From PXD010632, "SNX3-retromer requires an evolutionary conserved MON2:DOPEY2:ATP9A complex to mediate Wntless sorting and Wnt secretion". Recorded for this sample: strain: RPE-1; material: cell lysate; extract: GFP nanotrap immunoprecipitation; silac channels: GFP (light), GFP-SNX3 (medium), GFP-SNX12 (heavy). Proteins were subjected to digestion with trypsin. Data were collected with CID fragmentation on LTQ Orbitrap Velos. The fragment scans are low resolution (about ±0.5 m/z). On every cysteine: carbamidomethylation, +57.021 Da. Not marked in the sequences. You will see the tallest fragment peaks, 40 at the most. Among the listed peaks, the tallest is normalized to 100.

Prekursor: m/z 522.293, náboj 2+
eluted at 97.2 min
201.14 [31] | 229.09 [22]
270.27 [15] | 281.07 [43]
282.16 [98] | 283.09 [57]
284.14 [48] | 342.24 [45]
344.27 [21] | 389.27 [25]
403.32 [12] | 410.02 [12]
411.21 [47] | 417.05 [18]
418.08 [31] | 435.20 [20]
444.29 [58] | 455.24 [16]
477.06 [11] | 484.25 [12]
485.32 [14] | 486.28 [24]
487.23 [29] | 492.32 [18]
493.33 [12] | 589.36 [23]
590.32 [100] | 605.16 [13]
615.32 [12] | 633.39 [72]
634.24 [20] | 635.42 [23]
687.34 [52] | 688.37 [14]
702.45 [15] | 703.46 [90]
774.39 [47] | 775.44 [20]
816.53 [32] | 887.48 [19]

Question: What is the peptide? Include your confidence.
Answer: GVLSYLEPR[Label:13C(6)15N(4)]
Certainty: 99%
Other candidates: none

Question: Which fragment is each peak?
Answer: b3 270.27, y2 282.16, y5^2 344.27, y3 411.21, y7^2 444.29, a5 492.32, b6-H2O 615.32, b6 633.39, b6 M+1 634.24, y5 687.34, y5 M+1 688.37, y6 774.39, y6 M+1 775.44, y7 887.48

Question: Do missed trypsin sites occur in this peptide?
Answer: It has none.

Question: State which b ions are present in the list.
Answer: b3 and b6.

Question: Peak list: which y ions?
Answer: y2, y3, y5, y6 and y7.

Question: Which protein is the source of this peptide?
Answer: Chondroitin sulfate proteoglycan 4 (CSPG4, Q6UVK1), residues 311 to 319.